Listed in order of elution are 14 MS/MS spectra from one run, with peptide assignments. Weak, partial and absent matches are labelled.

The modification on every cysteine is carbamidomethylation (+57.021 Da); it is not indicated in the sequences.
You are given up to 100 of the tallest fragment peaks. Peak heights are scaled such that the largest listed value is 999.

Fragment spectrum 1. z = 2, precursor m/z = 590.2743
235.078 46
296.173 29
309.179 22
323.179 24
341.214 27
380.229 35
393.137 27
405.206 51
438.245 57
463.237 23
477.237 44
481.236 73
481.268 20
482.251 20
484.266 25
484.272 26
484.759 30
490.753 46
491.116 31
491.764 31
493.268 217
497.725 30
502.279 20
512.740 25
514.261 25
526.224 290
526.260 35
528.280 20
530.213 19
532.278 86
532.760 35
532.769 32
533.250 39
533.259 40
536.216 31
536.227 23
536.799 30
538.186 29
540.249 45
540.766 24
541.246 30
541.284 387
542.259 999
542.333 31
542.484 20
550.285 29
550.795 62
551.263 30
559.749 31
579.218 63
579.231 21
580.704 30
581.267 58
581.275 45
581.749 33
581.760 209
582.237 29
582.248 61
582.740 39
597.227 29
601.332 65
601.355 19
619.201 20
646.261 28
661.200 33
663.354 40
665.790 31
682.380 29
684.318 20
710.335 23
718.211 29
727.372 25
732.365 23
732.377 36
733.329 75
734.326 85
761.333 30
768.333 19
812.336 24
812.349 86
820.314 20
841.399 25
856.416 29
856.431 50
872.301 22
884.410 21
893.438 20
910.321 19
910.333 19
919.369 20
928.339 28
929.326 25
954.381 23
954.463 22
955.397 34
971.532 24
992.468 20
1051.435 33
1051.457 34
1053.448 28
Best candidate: KPEGS[Phospho]PVTER
ID confidence: 0.99
Assignments:
405.206: y3+
601.332: y5+
768.333: y6+
954.381: y8+
1051.435: y9+
526.224: y9++
579.218: b5+
727.372: y7-H3PO4+
856.416: y8-H3PO4+
477.237: y9-H3PO4++
481.236: b5-H3PO4+
541.284: precursor-H3PO4++
581.267: precursor-H2O++
581.760: precursor-NH3++

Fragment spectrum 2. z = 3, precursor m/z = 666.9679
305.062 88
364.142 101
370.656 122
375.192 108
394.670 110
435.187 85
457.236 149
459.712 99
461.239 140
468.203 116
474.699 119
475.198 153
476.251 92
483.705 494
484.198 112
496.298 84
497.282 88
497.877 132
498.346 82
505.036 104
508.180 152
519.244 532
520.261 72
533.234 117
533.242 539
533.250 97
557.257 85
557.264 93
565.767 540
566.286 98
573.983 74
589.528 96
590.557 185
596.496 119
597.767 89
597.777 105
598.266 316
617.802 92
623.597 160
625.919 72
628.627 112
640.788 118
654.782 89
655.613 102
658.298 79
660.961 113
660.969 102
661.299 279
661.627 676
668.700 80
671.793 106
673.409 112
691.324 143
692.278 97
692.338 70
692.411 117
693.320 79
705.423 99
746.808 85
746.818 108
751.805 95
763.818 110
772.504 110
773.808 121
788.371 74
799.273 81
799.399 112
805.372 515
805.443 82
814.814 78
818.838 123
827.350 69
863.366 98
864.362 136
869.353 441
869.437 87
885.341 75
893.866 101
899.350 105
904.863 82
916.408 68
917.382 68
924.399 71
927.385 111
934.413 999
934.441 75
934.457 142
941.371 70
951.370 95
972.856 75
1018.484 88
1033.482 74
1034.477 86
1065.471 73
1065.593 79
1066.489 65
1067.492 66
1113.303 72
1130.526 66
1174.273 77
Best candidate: RKPDY[Phospho]EPVENTDEAQK
ID confidence: 0.99
Assignments:
691.324: y6+
805.372: y7+
934.413: y8+
1033.482: y9+
1130.526: y10+
565.767: y10++
751.805: y12++
497.282: b4+
370.656: b5++
869.353: b6+
435.187: b6++
483.705: b7++
1065.471: b8+
533.242: b8++
597.767: b9++
654.782: b10++
827.350: b13++
457.236: y4-H2O+
394.670: y7-NH3++
916.408: y8-H2O+
917.382: y8-NH3+
557.257: y10-NH3++
474.699: b7-H2O++
475.198: b7-NH3++
818.838: b13-NH3++
660.961: precursor-H2O+++
661.299: precursor-NH3+++
1034.477: y9+ isotope

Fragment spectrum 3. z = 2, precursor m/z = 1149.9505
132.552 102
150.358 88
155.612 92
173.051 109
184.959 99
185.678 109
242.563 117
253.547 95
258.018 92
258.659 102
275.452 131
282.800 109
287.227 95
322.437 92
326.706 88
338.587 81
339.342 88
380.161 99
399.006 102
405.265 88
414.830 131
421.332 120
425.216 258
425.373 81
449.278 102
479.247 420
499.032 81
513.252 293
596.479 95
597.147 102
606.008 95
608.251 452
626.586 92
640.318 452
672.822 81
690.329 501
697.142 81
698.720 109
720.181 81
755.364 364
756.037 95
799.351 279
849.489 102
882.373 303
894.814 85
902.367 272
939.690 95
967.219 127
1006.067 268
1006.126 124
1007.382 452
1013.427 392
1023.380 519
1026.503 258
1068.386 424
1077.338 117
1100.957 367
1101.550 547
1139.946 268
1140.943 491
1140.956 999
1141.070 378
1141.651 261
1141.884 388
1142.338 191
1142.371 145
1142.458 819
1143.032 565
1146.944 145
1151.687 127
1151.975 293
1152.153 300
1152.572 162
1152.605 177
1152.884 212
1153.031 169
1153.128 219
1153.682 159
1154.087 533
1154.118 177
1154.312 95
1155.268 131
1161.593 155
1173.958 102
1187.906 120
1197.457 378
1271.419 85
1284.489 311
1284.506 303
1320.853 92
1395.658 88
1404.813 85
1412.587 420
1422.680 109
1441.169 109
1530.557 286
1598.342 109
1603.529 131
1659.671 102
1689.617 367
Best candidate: VSTHSQEMDSGTEY[Phospho]GMGSSTK
ID confidence: 0.90
Assignments:
479.247: y5+
1197.457: y11+
1284.489: y12+
1530.557: y14+
425.216: b4+
1689.617: b15+
1142.458: b11-NH3+
1068.386: b20-NH3++
1100.957: precursor-H3PO4++
1140.943: precursor-H2O++

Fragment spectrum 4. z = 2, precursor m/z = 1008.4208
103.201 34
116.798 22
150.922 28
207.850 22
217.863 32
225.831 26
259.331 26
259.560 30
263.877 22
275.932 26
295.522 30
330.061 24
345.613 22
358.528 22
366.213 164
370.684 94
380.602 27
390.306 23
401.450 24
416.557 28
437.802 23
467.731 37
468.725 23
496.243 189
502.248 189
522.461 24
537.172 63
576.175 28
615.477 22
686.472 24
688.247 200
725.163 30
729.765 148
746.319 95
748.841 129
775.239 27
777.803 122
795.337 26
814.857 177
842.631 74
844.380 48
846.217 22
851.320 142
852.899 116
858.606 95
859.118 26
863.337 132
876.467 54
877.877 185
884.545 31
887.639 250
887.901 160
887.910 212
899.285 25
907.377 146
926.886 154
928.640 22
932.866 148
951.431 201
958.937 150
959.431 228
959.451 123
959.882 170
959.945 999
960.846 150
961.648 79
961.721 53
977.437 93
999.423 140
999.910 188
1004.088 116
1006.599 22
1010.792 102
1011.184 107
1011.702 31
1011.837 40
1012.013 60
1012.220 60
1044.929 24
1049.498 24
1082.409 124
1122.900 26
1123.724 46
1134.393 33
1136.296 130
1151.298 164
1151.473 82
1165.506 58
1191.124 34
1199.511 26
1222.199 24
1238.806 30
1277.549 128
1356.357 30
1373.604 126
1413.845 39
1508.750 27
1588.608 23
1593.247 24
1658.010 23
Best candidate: GSS[Phospho]QPNLSTSHSEQEYGK
ID confidence: 0.70
Competing matches: GS[Phospho]SQPNLSTSHSEQEYGK 0.15
Assignments (first sequence):
496.243: y4+
977.437: y8+
1165.506: y10+
852.899: y15++
537.172: b5+
844.380: y15-NH3++
959.431: precursor-H3PO4++
999.423: precursor-H2O++
999.910: precursor-NH3++

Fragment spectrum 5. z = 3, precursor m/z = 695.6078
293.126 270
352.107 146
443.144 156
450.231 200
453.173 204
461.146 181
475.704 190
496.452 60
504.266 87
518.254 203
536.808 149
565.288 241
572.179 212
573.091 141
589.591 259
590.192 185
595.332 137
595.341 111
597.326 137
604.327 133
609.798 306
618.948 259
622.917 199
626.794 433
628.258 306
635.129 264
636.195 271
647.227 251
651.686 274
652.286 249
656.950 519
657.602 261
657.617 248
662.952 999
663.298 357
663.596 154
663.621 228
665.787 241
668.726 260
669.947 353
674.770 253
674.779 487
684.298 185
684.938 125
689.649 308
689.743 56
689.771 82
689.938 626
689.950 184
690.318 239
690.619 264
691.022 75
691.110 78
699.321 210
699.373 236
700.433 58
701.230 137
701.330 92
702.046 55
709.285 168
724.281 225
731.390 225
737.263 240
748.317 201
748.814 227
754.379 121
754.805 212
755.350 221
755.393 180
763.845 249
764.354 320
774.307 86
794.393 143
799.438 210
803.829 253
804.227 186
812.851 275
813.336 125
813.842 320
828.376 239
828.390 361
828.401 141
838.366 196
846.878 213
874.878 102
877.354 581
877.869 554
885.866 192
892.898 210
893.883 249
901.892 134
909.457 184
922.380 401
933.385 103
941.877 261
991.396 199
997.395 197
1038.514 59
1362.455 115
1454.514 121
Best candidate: DSEEEFGS[Phospho]ERDEYREK
ID confidence: 0.85
Competing matches: DSEEEFGSERDEY[Phospho]REK 0.05
Assignments (first sequence):
674.779: y10++
748.317: y11++
877.354: y13++
941.877: y14++
628.258: y14+++
461.146: b4+
590.192: b5+
737.263: b6+
699.321: y11-H3PO4++
763.845: y12-H3PO4++
803.829: y12-H2O++
828.376: y13-H3PO4++
892.898: y14-H3PO4++
443.144: b4-H2O+
572.179: b5-H2O+
662.952: precursor-H3PO4+++
689.938: precursor-NH3+++
748.814: y11++ isotope
764.354: y12-H3PO4++ isotope

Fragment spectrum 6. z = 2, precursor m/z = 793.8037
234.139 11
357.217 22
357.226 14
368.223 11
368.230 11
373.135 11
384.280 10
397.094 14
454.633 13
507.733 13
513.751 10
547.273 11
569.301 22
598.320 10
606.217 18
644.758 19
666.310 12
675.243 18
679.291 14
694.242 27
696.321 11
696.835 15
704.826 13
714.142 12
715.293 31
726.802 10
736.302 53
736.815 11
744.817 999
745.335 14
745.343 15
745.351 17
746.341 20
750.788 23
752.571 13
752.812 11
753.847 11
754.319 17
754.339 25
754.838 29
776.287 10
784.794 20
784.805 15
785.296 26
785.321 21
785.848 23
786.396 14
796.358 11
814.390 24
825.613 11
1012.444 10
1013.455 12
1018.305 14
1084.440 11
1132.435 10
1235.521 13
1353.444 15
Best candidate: SIRPDNMS[Phospho]EY[Phospho]SK
ID confidence: 0.85
Competing matches: SIRPDNMS[Phospho]EYS[Phospho]K 0.10
Assignments (first sequence):
606.217: y4+
1018.305: y7+
357.226: b3+
569.301: b5+
814.390: b7+
1353.444: b10+
675.243: y5-H3PO4+
644.758: y10-H3PO4++
666.310: b6-NH3+
1012.444: b9-H3PO4+
786.396: a7+
744.817: precursor-H3PO4++
784.794: precursor-H2O++
785.296: precursor-NH3++
1013.455: b9-H3PO4+ isotope

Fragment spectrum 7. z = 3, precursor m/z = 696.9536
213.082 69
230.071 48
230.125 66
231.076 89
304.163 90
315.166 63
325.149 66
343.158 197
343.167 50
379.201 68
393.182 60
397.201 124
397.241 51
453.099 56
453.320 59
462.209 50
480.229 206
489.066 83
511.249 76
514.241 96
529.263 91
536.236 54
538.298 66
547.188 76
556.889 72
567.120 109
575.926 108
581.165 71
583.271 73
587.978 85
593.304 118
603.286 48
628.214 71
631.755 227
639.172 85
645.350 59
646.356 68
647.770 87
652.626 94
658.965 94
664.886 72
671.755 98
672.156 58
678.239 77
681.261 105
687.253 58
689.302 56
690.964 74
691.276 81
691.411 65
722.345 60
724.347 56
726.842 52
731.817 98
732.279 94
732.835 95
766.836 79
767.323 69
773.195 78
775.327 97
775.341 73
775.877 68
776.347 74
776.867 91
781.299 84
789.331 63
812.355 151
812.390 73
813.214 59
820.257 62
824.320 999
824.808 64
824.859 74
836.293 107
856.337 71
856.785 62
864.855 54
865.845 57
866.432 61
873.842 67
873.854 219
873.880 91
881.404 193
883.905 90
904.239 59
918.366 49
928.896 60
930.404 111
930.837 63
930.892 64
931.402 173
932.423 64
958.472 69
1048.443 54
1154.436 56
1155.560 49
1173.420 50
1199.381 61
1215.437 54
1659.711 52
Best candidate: DNLVSSIHT[Phospho]DDS[Phospho]LEVER
ID confidence: 0.98
Assignments:
304.163: y2+
645.350: y5+
812.355: y6+
824.320: y13++
873.854: y14++
930.404: y15++
343.158: b3+
529.263: b5+
866.432: b8+
631.755: y10-H3PO4++
731.817: y12-H3PO4++
775.327: y13-H3PO4++
824.859: y14-H3PO4++
864.855: y14-H2O++
881.404: y15-H3PO4++
325.149: b3-H2O+
511.249: b5-H2O+
315.166: a3+
690.964: precursor-H2O+++
691.276: precursor-NH3+++
547.188: internal IHT[Phospho]D

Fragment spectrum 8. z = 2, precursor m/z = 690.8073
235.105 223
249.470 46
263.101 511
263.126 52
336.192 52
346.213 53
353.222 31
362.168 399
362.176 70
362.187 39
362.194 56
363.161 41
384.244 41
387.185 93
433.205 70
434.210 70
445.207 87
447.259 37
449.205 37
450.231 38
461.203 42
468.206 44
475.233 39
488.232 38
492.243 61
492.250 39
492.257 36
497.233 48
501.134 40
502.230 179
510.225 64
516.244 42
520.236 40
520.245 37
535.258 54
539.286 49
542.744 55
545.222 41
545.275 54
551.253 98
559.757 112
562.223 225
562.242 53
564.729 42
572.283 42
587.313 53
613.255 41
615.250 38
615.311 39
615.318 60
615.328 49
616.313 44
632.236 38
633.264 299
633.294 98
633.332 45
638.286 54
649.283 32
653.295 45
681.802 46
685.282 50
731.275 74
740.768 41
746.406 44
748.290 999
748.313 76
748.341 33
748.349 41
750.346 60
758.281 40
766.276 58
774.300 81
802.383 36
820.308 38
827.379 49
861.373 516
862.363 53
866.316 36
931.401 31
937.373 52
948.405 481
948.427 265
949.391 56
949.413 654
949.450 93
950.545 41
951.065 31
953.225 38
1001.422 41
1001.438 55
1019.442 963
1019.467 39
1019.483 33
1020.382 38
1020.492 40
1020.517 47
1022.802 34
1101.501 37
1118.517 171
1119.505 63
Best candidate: DFVASIDATY[Phospho]AK
ID confidence: 0.99
Assignments:
562.223: y4+
633.264: y5+
748.290: y6+
861.373: y7+
948.405: y8+
1019.442: y9+
510.225: y9++
1118.517: y10+
559.757: y10++
633.294: y11++
263.101: b2+
362.168: b3+
433.205: b4+
520.236: b5+
633.332: b6+
748.349: b7+
615.250: y5-H2O+
731.275: y6-NH3+
1001.438: y9-H2O+
1101.501: y10-NH3+
551.253: y10-NH3++
502.230: b5-H2O+
615.311: b6-H2O+
235.105: a2+
492.243: a5+
681.802: precursor-H2O++
387.185: internal ASID

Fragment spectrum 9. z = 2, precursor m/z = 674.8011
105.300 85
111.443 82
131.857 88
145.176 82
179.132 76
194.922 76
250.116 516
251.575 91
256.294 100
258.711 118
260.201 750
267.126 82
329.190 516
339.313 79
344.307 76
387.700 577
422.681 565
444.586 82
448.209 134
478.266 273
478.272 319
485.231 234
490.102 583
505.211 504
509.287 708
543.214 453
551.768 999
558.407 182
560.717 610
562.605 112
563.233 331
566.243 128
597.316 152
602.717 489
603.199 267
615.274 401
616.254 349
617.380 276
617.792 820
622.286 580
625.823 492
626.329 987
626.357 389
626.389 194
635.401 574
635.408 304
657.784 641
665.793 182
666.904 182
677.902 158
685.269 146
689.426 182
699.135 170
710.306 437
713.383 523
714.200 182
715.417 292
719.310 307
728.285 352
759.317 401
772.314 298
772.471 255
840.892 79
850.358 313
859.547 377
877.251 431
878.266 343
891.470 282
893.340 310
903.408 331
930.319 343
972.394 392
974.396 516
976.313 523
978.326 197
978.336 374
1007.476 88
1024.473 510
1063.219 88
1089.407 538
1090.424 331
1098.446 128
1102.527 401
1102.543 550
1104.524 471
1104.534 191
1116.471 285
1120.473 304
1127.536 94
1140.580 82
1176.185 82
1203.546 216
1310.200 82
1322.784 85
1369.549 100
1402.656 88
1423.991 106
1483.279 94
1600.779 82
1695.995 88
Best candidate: DMY[Phospho]SHYVLLK
ID confidence: 0.99
Assignments:
260.201: y2+
635.408: y5+
772.471: y6+
1102.527: y8+
551.768: y8++
490.102: b3+
714.200: b5+
877.251: b6+
976.313: b7+
1089.407: b8+
625.823: precursor-H3PO4++
665.793: precursor-H2O++

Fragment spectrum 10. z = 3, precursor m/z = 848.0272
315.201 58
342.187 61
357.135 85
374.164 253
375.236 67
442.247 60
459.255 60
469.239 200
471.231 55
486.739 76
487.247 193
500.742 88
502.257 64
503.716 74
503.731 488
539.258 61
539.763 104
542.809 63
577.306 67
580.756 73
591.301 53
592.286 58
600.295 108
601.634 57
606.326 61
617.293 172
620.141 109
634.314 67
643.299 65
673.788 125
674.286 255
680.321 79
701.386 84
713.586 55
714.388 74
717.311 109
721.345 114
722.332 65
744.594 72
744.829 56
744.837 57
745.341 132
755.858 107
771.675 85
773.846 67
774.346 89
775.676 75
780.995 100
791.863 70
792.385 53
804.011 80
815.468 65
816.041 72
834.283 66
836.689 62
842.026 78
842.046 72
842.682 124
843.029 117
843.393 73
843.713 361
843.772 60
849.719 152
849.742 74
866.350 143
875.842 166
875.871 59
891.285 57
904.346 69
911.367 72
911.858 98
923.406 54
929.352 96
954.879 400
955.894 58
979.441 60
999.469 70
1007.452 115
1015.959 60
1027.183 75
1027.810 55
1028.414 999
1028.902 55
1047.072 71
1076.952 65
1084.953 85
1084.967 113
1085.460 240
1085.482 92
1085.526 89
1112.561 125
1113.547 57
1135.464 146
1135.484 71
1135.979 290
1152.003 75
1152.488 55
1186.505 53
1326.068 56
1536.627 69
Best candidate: NSATLFSASDY[Phospho]EVAPPEY[Phospho]HRK
ID confidence: 0.90
Assignments:
503.731: y7++
539.258: y8++
875.842: y13++
911.367: y14++
954.879: y15++
1028.414: y16++
1084.953: y17++
1135.484: y18++
780.995: y19+++
374.164: b4+
487.247: b5+
634.314: b6+
721.345: b7+
792.385: b8+
1536.627: b14+
357.135: b4-NH3+
469.239: b5-H2O+
617.293: b6-NH3+
459.255: a5+
606.326: a6+
842.026: precursor-H2O+++

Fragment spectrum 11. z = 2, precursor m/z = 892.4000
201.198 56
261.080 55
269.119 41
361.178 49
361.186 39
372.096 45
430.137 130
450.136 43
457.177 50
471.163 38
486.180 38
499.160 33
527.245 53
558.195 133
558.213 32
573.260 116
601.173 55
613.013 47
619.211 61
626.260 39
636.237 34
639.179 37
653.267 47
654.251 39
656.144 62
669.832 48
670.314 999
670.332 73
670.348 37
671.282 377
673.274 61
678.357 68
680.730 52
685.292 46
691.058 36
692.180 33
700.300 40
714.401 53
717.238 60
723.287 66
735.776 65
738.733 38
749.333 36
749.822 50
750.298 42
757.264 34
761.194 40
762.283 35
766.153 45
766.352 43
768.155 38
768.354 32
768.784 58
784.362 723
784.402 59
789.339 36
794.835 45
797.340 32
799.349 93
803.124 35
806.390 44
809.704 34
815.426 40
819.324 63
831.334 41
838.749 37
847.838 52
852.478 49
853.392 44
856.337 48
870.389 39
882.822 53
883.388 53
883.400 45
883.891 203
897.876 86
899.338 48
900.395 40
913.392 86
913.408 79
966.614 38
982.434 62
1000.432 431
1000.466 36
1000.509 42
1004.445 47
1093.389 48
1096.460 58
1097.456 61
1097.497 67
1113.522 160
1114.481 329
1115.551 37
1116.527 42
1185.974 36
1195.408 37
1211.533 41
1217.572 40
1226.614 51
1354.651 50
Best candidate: SVY[Phospho]QLLSENPPDGER
ID confidence: 0.99
Assignments:
361.186: y3+
573.260: y5+
670.314: y6+
913.408: y8+
1113.522: y10+
1226.614: y11+
1354.651: y12+
799.349: y13++
430.137: b3+
558.195: b4+
671.282: b5+
784.362: b6+
1000.432: b8+
1114.481: b9+
1211.533: b10+
653.267: b5-H2O+
654.251: b5-NH3+
766.352: b6-H2O+
853.392: b7-H2O+
982.434: b8-H2O+
1096.460: b9-H2O+
1097.456: b9-NH3+
883.388: precursor-H2O++
883.891: precursor-NH3++
372.096: internal Y[Phospho]Q
471.163: internal VY[Phospho]Q

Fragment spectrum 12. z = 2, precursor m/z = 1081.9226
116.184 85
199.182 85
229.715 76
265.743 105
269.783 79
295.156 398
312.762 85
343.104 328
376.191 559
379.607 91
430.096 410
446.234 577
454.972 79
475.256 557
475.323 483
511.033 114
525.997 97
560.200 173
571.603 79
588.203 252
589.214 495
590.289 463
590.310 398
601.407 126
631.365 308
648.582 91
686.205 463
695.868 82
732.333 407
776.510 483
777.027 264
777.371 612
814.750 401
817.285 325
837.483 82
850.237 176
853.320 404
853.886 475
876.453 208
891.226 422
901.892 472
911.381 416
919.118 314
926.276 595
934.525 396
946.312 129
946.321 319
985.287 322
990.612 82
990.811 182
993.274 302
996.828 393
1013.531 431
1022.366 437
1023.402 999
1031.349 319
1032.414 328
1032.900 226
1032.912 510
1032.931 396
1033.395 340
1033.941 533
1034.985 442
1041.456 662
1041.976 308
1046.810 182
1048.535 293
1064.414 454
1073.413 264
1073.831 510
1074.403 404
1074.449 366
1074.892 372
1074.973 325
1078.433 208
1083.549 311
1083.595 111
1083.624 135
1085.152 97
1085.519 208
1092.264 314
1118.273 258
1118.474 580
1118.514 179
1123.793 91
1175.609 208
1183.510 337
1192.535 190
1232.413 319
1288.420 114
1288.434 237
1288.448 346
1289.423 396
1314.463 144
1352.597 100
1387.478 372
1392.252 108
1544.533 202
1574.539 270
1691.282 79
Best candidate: VY[Phospho]ASSGDGEVY[Phospho]VWDVNSR
ID confidence: 0.99
Assignments:
376.191: y3+
475.256: y4+
590.289: y5+
1118.474: y8+
343.104: b2+
588.203: b5+
817.285: b8+
946.321: b9+
1288.420: b11+
1387.478: b12+
1023.402: y17-H2O++
1032.931: precursor-H3PO4++
1073.413: precursor-NH3++

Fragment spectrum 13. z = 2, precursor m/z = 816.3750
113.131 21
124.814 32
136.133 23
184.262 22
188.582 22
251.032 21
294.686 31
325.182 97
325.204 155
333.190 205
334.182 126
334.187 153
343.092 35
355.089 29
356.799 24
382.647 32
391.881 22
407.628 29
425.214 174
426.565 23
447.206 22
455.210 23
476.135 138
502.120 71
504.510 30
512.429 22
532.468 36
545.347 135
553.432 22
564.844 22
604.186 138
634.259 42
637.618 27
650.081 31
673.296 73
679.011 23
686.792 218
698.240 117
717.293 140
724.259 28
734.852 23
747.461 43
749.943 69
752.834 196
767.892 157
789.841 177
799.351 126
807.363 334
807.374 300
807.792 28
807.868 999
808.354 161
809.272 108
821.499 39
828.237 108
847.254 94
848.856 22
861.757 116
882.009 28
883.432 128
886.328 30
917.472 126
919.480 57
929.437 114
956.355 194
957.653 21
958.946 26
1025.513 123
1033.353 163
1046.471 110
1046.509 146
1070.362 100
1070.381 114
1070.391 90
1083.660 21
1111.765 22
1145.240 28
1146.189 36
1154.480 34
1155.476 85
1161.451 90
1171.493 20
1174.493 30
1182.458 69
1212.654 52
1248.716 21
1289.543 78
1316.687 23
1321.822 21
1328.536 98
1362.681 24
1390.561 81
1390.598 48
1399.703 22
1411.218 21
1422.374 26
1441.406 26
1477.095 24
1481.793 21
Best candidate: QLTY[Phospho]EEQDLVWK
ID confidence: 0.99
Assignments:
333.190: y2+
545.347: y4+
917.472: y7+
1046.509: y8+
1289.543: y9+
1390.598: y10+
686.792: y10-H2O++
325.182: b3-H2O+
698.240: b5-NH3+
1070.362: b8-NH3+
1182.458: b9-H2O+
807.363: precursor-H2O++
807.868: precursor-NH3++
502.120: internal Y[Phospho]EE

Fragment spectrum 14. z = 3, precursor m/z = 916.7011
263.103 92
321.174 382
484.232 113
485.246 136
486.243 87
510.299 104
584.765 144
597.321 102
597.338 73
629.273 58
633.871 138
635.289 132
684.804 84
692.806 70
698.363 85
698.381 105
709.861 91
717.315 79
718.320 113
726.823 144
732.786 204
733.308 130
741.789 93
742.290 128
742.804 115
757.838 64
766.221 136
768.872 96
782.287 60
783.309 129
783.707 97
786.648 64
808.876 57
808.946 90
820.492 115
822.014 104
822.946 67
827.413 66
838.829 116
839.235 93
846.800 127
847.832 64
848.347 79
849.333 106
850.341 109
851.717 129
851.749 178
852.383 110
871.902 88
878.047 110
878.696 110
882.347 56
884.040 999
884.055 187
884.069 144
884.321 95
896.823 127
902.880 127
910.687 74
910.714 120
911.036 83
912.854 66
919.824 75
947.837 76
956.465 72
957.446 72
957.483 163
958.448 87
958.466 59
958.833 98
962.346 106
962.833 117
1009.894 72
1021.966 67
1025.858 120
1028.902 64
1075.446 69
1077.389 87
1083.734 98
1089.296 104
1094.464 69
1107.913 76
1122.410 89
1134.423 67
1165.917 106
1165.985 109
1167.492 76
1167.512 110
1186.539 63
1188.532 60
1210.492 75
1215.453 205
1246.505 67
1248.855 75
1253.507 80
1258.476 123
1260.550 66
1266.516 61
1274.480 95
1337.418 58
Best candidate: S[Phospho]LLSHEFQDET[Phospho]DTEEETLYSSK
ID confidence: 0.30
Competing matches: SLLS[Phospho]HEFQDET[Phospho]DTEEETLYSSK 0.30; SLLSHEFQDET[Phospho]DT[Phospho]EEETLYSSK 0.15; S[Phospho]LLS[Phospho]HEFQDETDTEEETLYSSK 0.05
Assignments (first sequence):
321.174: y3+
484.232: y4+
597.321: y5+
698.381: y6+
827.413: y7+
956.465: y8+
1186.539: y10+
741.789: y12++
1134.423: y18++
1266.516: b10+
896.823: b14++
1025.858: b16++
692.806: y12-H3PO4++
584.765: b10-H3PO4++
732.786: b12-H3PO4++
783.309: b13-H3PO4++
847.832: b14-H3PO4++
884.040: precursor-H3PO4+++
910.687: precursor-H2O+++
911.036: precursor-NH3+++
742.290: y12++ isotope

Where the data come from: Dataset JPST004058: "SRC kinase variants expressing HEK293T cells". The sample under study is from Homo sapiens. Conditions of this sample: strain: HEK293T; material: cell lysate; extract: TiO2 phosphopeptide enrichment. The enzyme used for digestion was trypsin.